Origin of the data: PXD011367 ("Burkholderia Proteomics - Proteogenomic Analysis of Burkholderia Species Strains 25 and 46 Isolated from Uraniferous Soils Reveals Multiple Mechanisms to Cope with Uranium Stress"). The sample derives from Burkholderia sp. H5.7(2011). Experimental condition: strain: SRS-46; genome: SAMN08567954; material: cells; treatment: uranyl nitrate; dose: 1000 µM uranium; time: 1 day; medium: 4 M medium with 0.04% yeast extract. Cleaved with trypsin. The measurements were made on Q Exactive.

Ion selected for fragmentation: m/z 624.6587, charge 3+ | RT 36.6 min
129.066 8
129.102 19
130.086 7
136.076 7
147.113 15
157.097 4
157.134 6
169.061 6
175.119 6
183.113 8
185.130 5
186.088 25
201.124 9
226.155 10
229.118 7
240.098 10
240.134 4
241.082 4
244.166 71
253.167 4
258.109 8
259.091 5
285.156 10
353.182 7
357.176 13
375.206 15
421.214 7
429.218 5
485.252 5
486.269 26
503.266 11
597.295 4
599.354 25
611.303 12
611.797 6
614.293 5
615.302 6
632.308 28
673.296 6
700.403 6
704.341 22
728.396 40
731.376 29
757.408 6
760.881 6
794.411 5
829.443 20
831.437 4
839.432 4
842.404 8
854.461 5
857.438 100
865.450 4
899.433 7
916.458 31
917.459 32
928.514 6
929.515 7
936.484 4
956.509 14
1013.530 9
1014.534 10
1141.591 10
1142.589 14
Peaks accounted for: y1 +K = 147.113, y2 +P = 244.166, y3 +M = 375.206, y4 +Q = 503.266, y5 +E = 632.308, y6 +V = 731.376, y8 +GQ = 916.458, b4 = 486.269, b5 +L = 599.354, b6 +E = 728.396, b7 +E = 857.438, b7^2+ = 429.218, b8 +V = 956.509, b9 +G = 1013.530, b10 +Q = 1141.591, y1-H2O = 129.102, y1-NH3 = 130.086, y2-H2O = 226.155, y4-H2O = 485.252, y5-H2O = 614.293, y7-NH3 = 842.404, y7-H2O^2+ = 421.214, y8-NH3 = 899.433, b2-NH3 = 253.167, b7-H2O = 839.432, a6 = 700.403, a7 = 829.443, a8 = 928.514, prec^2+ = 936.484, internal-VG = 157.097, internal-GQ = 186.088, internal-DL-CO = 201.124, internal-DL = 229.118, internal-EQ-H2O = 240.098, internal-EQ = 258.109, internal-VGQ = 285.156, internal-QVE = 357.176, y8 13C = 917.459, a8 13C = 929.515, b9 13C = 1014.534, b10 13C = 1142.589
Candidates:
* LRTDLEEVGQVEQMPK (confidence 99%)
Mods: none
Formula: C79H134N22O28S
Intensity explained: 82%
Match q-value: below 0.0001
Order not shown by the fragments: L1-D4